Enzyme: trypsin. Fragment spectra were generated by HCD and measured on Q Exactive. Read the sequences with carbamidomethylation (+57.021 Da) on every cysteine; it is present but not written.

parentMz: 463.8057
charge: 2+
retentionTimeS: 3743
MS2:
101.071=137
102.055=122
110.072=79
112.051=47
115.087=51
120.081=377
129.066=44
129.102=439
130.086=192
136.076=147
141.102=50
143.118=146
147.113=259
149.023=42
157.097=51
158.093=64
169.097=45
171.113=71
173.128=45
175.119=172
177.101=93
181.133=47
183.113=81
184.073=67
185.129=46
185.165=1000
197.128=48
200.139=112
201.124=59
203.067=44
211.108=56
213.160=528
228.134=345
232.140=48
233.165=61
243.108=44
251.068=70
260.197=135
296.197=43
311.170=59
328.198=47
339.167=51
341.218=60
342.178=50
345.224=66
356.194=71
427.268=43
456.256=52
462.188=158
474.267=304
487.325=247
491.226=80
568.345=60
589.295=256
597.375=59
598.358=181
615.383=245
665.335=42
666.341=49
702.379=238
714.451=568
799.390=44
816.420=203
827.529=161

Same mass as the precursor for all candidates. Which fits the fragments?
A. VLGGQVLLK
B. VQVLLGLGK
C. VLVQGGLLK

VLVQGGLLK, choice C. Matching the b and y ions to the spectrum gives 5 for A, 4 for B and 7 for C.

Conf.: 99%
Fragment annotation: 101.071 = immonium Q, 129.102 = y1-H2O, 130.086 = y1-NH3, 147.113 = y1, 185.165 = a2, 213.160 = b2, 228.134 = internal-GGL, 243.108 = internal-QGG, 260.197 = y2, 341.218 = internal-LVQ, 342.178 = internal-VQGG, 356.194 = internal-QGGL, 487.325 = y5, 598.358 = y6-NH3, 615.383 = y6, 714.451 = y7, 827.529 = y8